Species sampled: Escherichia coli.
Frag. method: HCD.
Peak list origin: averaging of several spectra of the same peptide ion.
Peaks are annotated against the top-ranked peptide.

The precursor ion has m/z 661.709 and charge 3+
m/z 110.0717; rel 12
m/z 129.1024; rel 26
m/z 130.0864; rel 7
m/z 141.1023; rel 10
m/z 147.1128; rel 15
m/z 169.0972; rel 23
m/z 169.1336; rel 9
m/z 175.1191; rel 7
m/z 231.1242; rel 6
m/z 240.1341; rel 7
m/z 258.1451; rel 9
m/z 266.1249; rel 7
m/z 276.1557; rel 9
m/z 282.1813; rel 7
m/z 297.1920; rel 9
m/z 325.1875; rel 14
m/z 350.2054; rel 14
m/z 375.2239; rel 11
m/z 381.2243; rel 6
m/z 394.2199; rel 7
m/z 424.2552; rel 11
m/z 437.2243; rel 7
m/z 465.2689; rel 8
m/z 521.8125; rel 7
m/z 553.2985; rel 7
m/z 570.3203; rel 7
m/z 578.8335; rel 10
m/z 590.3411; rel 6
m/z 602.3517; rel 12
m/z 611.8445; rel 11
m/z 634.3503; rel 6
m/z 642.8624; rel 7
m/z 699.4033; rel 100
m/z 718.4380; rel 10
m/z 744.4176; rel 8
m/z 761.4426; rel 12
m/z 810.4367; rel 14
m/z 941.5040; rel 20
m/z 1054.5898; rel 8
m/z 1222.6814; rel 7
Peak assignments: 147.1128 is y1 +K, 276.1557 is y2 +E, 375.2239 is y3 +V, 602.3517 is y6 +GGI, 699.4033 is y7 +P, 350.2054 is y7²⁺, 941.5040 is y9 +NQ, 1054.5898 is y10 +L, 1222.6814 is y12 +PA, 611.8445 is y12²⁺, 437.2243 is b3 +[Carbamyl]-KHQ, 761.4426 is b6 +KPV, 381.2243 is b6²⁺, 465.2689 is b8²⁺ +PA, 521.8125 is b9²⁺ +L, 578.8335 is b10²⁺ +N, 642.8624 is b11²⁺ +Q, 129.1024 is y1-H2O, 130.0864 is y1-NH3, 258.1451 is y2-H2O, 810.4367 is y8-NH3, 744.4176 is b6-NH3, 570.3203 is b10-NH3²⁺, 634.3503 is b11-NH3²⁺, 141.1023 is PA-CO internal, 169.0972 is PA internal, 266.1249 is HQ internal, 282.1813 is PAL internal, 325.1875 is PGGI internal, 394.2199 is HQK internal, 424.2552 is PGGIV internal, 553.2985 is PGGIVE internal, 110.0717 is immonium H
Candidate: [Carbamyl]-KHQKPVPALNQPGGIVEK, probability 75% or KHQK[Carbamyl]PVPALNQPGGIVEK, probability 15% or K[Carbamyl]HQKPVPALNQPGGIVEK, probability 10%
These differ only in where the modification sits.